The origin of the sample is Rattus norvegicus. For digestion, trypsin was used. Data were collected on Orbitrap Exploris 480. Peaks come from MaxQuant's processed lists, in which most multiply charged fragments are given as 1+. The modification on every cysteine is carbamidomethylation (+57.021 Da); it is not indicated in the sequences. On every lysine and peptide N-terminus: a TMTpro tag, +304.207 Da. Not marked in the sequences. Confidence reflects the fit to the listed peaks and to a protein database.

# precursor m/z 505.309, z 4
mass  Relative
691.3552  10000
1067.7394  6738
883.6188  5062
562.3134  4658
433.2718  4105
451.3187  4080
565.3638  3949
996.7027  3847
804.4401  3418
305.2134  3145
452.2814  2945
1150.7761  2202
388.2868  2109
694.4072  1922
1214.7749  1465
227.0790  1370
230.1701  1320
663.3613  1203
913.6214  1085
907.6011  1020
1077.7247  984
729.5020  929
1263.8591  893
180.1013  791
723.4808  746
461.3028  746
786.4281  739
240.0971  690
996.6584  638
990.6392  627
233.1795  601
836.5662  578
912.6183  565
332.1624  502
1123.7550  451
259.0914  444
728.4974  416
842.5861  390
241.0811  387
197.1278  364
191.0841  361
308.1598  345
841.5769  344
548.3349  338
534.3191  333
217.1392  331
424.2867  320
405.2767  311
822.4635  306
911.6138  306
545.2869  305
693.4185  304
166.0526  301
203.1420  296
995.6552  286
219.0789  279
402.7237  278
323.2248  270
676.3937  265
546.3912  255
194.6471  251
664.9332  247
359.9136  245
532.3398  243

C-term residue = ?
Lysine (K)

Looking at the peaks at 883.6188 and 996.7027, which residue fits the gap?
The gap is 113.0839, which matches leucine or isoleucine (L/I), residue mass 113.0841.

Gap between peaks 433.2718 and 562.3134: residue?
The step is 129.0416; glutamate (E) has residue mass 129.0426 and matches it.

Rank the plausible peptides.
QEELM[Oxidation]ALKK (confidence 99%)

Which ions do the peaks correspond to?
{"internal M[Oxidation]A-CO": 191.0841, "internal M[Oxidation]A": 219.0789, "internal EE-H2O": 241.0811, "internal EE": 259.0914, "tag ion": 305.2134, "internal LM[Oxidation]A": 332.1624, "a1": 405.2767, "b1": 433.2718, "y1": 451.3187, "a2": 534.3191, "b2-NH3": 545.2869, "internal LK": 546.3912, "b2": 562.3134, "a3": 663.3613, "b3": 691.3552, "b4-H2O": 786.4281, "b4": 804.4401, "y2": 883.6188, "y3": 996.7027, "y4": 1067.7394, "y5-CH4SO": 1150.7761, "y5": 1214.7749, "y6-CH4SO": 1263.8591}

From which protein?
Keratin, type I cytoskeletal 9 (KRT9, P35527, Homo sapiens), residues 282 to 290.